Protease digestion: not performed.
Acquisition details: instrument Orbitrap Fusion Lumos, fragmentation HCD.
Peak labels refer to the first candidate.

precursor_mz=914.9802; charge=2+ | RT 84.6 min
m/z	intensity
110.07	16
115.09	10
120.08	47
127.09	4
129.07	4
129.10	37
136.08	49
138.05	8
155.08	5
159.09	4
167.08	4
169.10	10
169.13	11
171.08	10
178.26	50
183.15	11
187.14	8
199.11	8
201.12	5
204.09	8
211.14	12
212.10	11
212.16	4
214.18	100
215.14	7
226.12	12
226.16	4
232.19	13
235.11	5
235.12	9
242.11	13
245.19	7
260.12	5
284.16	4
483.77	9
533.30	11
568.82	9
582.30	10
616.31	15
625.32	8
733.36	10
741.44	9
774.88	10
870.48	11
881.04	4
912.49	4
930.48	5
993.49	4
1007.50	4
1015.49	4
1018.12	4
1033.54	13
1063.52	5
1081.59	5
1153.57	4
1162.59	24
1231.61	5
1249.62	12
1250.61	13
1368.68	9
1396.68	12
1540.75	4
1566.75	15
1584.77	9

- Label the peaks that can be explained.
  [(245.19, "y2 +IL"), (741.44, "b6"), (870.48, "b7 +E"), (1033.54, "b8 +Y"), (1162.59, "b9 +E"), (1249.62, "b10 +S"), (625.32, "b10^2"), (1396.68, "b11 +F"), (1584.77, "b13 +ST"), (1231.61, "b10-H2O"), (616.31, "b10-H2O^2"), (733.36, "b12-H2O^2"), (1566.75, "b13-H2O"), (169.13, "a2"), (120.08, "F immonium"), (136.08, "Y immonium")]

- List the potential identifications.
  - VPFRLQEYESFSTIL	99%